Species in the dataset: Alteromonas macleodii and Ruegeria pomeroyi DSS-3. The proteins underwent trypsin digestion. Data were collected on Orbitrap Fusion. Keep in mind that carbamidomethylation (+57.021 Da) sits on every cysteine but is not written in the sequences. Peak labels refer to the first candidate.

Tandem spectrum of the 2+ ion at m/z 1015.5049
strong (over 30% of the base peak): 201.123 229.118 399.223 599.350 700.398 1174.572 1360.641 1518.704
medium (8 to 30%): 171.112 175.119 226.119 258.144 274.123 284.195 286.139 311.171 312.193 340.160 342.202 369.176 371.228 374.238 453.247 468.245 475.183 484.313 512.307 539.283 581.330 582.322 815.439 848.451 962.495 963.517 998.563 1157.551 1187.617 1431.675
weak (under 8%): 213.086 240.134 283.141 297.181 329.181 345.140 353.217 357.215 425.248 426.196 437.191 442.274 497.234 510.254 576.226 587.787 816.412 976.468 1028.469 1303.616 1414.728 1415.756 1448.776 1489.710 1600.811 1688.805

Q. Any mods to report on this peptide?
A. No, none.

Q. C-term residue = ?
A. Lysine, written K.

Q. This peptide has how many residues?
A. 19 amino acid residues.

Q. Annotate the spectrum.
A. y3 +NIK 374.238 | y6 +TPQ 700.398 | y8 +FD 962.495 | y10 +PD 1174.572 | y10^2 587.787 | y11 +E 1303.616 | y12 +G 1360.641 | y14 +SA 1518.704 | y16 +GL 1688.805 | b2 +DI 229.118 | b3 +I 342.202 | b4 +G 399.223 | b5 +L 512.307 | b14 1431.675 | y3-NH3 357.215 | y5-NH3 582.322 | y10-NH3 1157.551 | b6-H2O 581.330 | a2 201.123 | a4 371.228 | a5 484.313 | int(IG) 171.112 | int(PD) 213.086 | int(PQ) 226.119 | int(GLS-H2O) 240.134 | int(GLS) 258.144 | int(IIG) 284.195 | int(GLSA) 329.181 | int(PQN) 340.160 | int(SAGE) 345.140 | int(PQNI) 453.247 | int(PDFD) 475.183 | int(PDFDT) 576.226

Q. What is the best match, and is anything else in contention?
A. DIIGLSAGEPDFDTPQNIK
Certainty: 0.99

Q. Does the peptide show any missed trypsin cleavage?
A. No.